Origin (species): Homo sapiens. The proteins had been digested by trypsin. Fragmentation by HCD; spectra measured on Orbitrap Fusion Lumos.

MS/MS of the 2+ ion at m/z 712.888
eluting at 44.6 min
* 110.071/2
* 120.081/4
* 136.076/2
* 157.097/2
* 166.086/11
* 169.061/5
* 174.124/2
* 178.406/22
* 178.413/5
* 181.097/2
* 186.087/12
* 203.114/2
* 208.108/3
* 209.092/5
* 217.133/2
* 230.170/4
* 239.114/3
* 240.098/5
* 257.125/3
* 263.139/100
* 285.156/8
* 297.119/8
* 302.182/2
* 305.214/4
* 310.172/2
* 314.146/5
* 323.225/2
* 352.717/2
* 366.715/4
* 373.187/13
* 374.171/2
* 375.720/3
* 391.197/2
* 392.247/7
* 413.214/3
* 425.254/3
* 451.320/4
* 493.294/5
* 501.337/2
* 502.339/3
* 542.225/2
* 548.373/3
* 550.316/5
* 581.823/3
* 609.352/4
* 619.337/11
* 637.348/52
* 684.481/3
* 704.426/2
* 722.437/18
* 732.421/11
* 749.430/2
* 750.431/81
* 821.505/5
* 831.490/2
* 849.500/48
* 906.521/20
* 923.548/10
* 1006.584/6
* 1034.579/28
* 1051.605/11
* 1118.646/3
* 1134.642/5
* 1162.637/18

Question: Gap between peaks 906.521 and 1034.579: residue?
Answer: The difference is 128.058, which corresponds to glutamine (Q), residue mass 128.059.

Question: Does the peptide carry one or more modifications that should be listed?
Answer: Yes, specifically a TMTpro tag on the N-terminus.

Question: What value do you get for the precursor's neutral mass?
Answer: The calculation (m/z − 1.00728) × 2 returns 1423.761 Da.

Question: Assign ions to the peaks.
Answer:
* 166.09 = y1 +F
* 263.14 = y2 +P
* 391.20 = y3 +Q
* 392.25 = b1 +[TMTpro]-S
* 493.29 = b2 +T
* 550.32 = b3 +G
* 637.35 = b4 +S
* 750.43 = b5 +I
* 849.50 = b6 +V
* 906.52 = b7 +G
* 1034.58 = b8 +Q
* 1162.64 = b9 +Q
* 373.19 = y3-H2O
* 374.17 = y3-NH3
* 619.34 = b4-H2O
* 732.42 = b5-H2O
* 831.49 = b6-H2O
* 609.35 = a4
* 722.44 = a5
* 821.51 = a6
* 1006.58 = a8
* 1134.64 = a9
* 157.10 = int(VG)
* 186.09 = int(GQ)
* 257.13 = int(QQ)
* 285.16 = int(VGQ)
* 314.15 = int(GQQ)
* 413.21 = int(VGQQ)
* 120.08 = Imm-F
* 305.21 = tag ion

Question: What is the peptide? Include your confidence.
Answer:
1. [TMTpro]-STGSIVGQQPF - high

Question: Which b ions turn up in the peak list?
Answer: b1, b2, b3, b4, b5, b6, b7, b8 and b9.

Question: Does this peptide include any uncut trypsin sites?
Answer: None.

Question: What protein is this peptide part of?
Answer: Delta-1-pyrroline-5-carboxylate dehydrogenase, mitochondrial (ALDH4A1, P30038), residues 510 to 520.

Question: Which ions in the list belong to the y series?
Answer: y1, y2 and y3.